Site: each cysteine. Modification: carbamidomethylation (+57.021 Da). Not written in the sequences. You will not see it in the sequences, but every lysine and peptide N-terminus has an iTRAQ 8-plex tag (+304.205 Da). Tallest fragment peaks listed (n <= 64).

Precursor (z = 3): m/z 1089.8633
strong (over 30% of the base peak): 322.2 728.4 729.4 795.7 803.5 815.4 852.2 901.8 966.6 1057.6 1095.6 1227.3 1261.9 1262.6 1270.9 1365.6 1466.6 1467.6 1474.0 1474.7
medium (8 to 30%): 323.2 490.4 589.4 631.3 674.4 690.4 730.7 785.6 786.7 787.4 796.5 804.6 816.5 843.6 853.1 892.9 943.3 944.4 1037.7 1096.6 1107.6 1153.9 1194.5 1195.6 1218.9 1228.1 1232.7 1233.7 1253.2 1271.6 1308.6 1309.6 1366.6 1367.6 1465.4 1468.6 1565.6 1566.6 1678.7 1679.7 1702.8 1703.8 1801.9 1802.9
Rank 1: GQVTLYEHNNELVTGNSYESPPPDFR (0.99)
Formula: C137[13C]7H215N38[15N]O48
Mass error: -3.2 ppm
Cleavages seen: 18 of 25
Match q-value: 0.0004
Protein: Aladin WD repeat nucleoporin (Aaas, A0ABK0LBY3)
Measured neutral mass: 3266.568 Da
Residues the ladder does not order: G1-Q2, N9-E11, Y18-E19, P22-D24, F25-R26
Interpreted peaks:
m/z 322.2: y2
m/z 490.4: b2
m/z 589.4: b3
m/z 631.3: y5
m/z 690.4: b4
m/z 728.4: y6
m/z 729.4: y6 13C
m/z 785.6: b5-H2O
m/z 795.7: b11²⁺
m/z 803.5: b5
m/z 804.6: b5 13C
m/z 815.4: y7
m/z 816.5: y7 13C
m/z 852.2: b12²⁺
m/z 901.8: b13²⁺
m/z 966.6: b6
m/z 1037.7: b16²⁺
m/z 1095.6: b7
m/z 1096.6: b7 13C
m/z 1107.6: y9
m/z 1194.5: y10
m/z 1195.6: y10 13C
m/z 1227.3: b19²⁺
m/z 1232.7: b8
m/z 1233.7: b8 13C
m/z 1270.9: b20²⁺
m/z 1308.6: y11
m/z 1309.6: y11 13C
m/z 1365.6: y12
m/z 1366.6: y12 13C
m/z 1466.6: y13
m/z 1467.6: y13 13C
m/z 1474.0: b24²⁺
m/z 1565.6: y14
m/z 1566.6: y14 13C
m/z 1702.8: b12
m/z 1703.8: b12 13C
m/z 1801.9: b13

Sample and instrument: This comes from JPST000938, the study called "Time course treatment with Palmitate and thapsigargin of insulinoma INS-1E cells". Sample origin: Rattus rattus. The sample: material: INS-1E insulinoma cells; strain: INS-1E. Cleaved with trypsin. These are CID spectra acquired on LTQ Orbitrap Velos. Low-resolution MS/MS; allow 0.5 m/z on fragment masses.